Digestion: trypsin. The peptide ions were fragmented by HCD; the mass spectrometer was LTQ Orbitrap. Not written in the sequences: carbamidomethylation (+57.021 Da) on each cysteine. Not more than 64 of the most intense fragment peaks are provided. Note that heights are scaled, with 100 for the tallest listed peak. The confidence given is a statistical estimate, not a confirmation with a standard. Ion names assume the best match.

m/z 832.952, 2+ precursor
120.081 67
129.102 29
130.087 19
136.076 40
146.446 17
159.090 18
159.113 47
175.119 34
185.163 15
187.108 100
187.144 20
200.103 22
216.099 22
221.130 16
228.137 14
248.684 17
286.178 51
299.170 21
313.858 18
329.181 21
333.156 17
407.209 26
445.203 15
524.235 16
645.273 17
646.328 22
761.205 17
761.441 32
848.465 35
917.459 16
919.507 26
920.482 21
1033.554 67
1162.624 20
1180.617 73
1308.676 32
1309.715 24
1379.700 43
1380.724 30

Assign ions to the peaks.
175.119: y1, 407.209: y3, 761.441: y6, 848.465: y7, 919.507: y8, 1033.554: y9, 1180.617: y10, 1308.676: y11, 1379.700: y12, 187.108: b2, 286.178: b3, 1162.624: y10-H2O, 646.328: y11-NH3(2+), 159.113: a2, 200.103: internal AQ, 216.099: internal SQ, 299.170: internal VAQ, 329.181: internal SQL, 333.156: internal FNA, 120.081: Imm-F

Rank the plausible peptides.
SVVAQFNASQLITMR
Assignment confidence: 0.99
Other contenders: none close

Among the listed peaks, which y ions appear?
y1, y3, y6, y7, y8, y9, y10, y11 and y12.

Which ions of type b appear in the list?
b2 and b3.

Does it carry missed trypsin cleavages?
No missed sites.